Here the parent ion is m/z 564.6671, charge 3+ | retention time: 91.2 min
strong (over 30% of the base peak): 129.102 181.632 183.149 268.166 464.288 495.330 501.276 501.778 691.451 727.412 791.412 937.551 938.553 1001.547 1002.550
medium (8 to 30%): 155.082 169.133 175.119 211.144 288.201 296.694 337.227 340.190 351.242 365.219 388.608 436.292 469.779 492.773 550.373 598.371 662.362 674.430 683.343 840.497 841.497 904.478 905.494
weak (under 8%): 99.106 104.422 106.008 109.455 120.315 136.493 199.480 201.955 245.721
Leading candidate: KVPGLPVPIENM(ox)ILR
Certainty: 99%
Alternative assignments: none found
Mods: oxidation on M12
Formula: C77H134N20O20S
Theoretical neutral mass: 1690.9804 Da
Share of listed intensity explained: 52%
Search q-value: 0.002
Neutral mass: 1690.979 Da
Termini: one end was not made by the enzyme
Residues the ladder does not order: K1-L5, P8-I9, N11-I13
Interpreted peaks: 175.119 [y1], 288.201 [y2], 662.362 [y5], 791.412 [y6], 1001.547 [y8], 501.276 [y8^2], 495.330 [b5], 296.694 [b6^2], 691.451 [b7], 598.371 [y5-64], 727.412 [y6-64], 840.497 [y7-64], 937.551 [y8-64], 211.144 [b2-17], 365.219 [b4-17], 674.430 [b7-17], 337.227 [b7-18^2], 268.166 [internal PGL], 340.190 [internal PIE], 464.288 [internal PGLPV]

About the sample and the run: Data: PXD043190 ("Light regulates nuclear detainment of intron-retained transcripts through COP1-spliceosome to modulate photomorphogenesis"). The specimen is from Arabidopsis thaliana. Sample details: genotype: DCS3 overexpression (HA tag); treatment: immunoprecipitation bait DCS3 (HA tag). The digesting enzyme was trypsin. The peptide ions were fragmented by HCD; the mass spectrometer was Orbitrap Fusion.